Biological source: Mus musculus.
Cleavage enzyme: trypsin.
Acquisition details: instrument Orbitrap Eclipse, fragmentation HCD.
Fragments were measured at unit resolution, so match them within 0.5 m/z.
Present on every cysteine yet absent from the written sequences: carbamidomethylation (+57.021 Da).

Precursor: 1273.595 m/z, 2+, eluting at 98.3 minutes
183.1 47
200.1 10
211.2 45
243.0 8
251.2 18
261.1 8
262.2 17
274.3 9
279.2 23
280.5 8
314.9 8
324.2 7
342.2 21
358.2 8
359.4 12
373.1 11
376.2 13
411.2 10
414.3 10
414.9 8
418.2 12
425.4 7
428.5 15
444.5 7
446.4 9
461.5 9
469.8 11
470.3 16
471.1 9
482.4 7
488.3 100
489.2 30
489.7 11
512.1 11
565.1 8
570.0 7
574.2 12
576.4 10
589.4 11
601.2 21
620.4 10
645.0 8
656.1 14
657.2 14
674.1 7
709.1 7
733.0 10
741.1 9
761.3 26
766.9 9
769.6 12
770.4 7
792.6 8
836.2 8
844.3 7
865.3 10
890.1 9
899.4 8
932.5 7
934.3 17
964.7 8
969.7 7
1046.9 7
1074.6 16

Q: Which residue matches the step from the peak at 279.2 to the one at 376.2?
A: Here the gap is 97.0, a match for proline (P) with its residue mass of 97.1.

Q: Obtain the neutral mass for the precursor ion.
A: 2545.175 Da, obtained as 2 × (m/z − 1.00728).

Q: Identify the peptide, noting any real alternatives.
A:
1) FMPIMQWLYFDALECLPEDK, probability 0.99

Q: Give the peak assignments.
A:
* 262.2 = y2
* 488.3 = y4
* 601.2 = y5
* 761.3 = y6
* 1074.6 = y9
* 279.2 = b2
* 376.2 = b3
* 620.4 = b5
* 934.3 = b7
* 470.3 = y4-H2O
* 261.1 = b2-H2O
* 358.2 = b3-H2O
* 251.2 = a2